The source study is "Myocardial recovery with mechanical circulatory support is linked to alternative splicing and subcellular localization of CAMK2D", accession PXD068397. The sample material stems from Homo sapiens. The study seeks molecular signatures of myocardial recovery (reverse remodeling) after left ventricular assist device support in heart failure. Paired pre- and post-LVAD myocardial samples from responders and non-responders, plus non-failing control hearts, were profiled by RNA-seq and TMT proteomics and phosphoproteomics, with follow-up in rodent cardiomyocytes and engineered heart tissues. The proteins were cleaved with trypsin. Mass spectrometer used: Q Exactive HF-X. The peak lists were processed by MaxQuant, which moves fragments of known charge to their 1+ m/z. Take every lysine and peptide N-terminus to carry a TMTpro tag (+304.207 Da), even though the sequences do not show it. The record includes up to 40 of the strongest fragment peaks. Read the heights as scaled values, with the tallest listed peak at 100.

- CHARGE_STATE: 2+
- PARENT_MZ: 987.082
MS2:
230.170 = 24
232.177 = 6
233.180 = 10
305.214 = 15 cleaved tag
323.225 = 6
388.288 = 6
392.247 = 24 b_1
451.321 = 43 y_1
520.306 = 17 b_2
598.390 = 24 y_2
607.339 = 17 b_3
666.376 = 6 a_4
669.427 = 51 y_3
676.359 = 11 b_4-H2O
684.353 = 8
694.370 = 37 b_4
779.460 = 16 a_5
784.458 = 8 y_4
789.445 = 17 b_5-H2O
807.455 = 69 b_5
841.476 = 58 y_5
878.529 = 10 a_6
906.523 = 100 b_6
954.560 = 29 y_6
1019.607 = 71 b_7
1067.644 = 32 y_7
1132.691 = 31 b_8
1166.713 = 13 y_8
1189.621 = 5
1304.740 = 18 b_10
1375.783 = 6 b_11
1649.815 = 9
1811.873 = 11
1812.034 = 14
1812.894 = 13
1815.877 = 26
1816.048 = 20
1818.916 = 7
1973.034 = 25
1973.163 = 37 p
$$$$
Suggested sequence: SQSSLVLIGDAFK (99%)
Calculated monoisotopic mass: 1972.1490 Da
Backbone bonds with an ion: 12 of 12
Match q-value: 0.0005
Taxon: Homo sapiens